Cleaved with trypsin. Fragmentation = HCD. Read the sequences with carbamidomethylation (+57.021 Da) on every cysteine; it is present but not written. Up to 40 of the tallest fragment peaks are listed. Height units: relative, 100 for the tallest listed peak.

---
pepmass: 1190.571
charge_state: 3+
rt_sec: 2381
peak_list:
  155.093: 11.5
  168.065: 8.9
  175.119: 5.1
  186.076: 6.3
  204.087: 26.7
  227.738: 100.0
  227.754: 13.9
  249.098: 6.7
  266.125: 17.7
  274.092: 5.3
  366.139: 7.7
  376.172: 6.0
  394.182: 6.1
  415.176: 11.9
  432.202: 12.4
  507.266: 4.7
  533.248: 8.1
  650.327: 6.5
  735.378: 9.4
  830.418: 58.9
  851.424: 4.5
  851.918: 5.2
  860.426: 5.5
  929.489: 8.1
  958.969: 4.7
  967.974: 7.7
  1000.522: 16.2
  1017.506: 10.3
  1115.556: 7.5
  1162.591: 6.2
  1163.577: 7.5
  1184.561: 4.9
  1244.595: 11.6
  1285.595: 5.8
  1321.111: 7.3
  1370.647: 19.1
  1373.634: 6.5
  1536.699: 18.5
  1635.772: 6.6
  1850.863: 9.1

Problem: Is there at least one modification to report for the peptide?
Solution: No modification to report.

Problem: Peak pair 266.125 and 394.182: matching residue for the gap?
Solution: The gap comes to 128.057. The residue that fits is glutamine (Q), residue mass 128.059.

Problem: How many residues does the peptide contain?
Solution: Peptide length = 31 residues.

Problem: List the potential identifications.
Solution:
1. HQQLLDLAQDHFSSVSQVYEEDAVPSITPCR (near certain)

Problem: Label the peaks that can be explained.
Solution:
m/z 175.119: y1
m/z 432.202: y3
m/z 533.248: y4
m/z 830.418: y7
m/z 929.489: y8
m/z 1000.522: y9
m/z 1115.556: y10
m/z 1244.595: y11
m/z 1373.634: y12
m/z 1536.699: y13
m/z 1635.772: y14
m/z 1850.863: y16
m/z 266.125: b2
m/z 394.182: b3
m/z 507.266: b4
m/z 735.378: b6
m/z 1162.591: b10
m/z 650.327: b11^2
m/z 860.426: b15^2
m/z 967.974: b17^2
m/z 1017.506: b18^2
m/z 1285.595: b22^2
m/z 1321.111: b23^2
m/z 1370.647: b24^2
m/z 415.176: y3-17
m/z 249.098: b2-17
m/z 376.172: b3-18
m/z 851.424: b15-18^2
m/z 851.918: b15-17^2
m/z 958.969: b17-18^2
m/z 1184.561: precursor-18^3

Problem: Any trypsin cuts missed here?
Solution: None were missed.